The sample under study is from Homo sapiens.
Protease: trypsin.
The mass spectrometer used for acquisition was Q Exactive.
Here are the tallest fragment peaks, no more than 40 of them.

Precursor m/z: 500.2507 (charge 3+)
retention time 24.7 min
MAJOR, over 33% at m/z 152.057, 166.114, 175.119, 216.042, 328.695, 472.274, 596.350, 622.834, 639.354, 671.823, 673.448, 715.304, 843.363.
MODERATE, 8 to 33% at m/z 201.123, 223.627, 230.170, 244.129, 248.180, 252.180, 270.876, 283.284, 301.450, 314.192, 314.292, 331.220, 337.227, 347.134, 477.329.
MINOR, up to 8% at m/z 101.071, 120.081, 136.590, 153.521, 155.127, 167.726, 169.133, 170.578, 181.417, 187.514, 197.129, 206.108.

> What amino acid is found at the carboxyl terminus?
It is arginine (R).

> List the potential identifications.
{"[+229.1629]-GAGGY[+79.9663]QPLDRR": "very strong"}

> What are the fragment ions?
101.07	Imm-Q
166.11	y2 2+
175.12	y1
216.04	Imm-Y(ph)
223.63	y3 2+
230.17	whole tag
314.19	y2-NH3
328.70	y5 2+
331.22	y2
472.27	b4
639.35	y5-NH3
715.30	b5
843.36	b6